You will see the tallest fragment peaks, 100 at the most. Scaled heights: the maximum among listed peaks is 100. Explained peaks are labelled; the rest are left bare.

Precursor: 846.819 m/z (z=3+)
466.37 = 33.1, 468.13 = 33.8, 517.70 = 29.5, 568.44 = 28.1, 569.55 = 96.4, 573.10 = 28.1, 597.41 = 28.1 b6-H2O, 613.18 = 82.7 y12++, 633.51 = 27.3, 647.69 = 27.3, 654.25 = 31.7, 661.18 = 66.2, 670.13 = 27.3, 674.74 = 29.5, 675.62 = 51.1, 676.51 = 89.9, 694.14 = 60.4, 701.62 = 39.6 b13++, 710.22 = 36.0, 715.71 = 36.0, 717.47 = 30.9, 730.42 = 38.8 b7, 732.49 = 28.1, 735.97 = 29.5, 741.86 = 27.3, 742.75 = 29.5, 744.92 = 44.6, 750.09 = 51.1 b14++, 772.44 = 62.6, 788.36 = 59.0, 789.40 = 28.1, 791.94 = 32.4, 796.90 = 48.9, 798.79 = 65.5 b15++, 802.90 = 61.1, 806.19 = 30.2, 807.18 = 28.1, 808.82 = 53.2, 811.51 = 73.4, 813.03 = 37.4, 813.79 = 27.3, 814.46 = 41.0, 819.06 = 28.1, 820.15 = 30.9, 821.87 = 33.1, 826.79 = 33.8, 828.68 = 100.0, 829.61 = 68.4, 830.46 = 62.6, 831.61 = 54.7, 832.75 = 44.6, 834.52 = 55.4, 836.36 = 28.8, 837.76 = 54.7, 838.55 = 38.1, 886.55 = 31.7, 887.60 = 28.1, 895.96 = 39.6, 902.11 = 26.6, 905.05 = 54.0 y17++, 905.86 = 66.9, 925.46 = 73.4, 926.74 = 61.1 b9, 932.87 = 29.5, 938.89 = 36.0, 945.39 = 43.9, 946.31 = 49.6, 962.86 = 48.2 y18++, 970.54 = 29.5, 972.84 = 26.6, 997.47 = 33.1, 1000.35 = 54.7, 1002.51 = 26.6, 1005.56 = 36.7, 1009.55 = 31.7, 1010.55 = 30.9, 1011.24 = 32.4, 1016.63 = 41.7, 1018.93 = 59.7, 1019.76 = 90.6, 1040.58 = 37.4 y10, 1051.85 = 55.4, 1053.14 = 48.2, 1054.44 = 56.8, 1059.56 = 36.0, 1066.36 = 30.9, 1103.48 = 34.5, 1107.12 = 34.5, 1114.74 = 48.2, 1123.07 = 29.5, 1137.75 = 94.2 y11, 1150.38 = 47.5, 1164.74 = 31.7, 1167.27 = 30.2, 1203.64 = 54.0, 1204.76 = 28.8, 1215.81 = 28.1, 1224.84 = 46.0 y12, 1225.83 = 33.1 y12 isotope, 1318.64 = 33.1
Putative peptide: SVTTILDVPLFQSPPLSLIDLAAK 0.99
Modifications: none
Chemical formula: C118H196N26O35
Theoretical neutral mass: 2537.4356 Da
Matched intensity: 16%
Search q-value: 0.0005

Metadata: The study's record names Bathymodiolus thermophilus and Bathymodiolus azoricus. Conditions of this sample: material: gill tissue. Protease: trypsin. The fragment scans are low resolution (about ±0.5 m/z).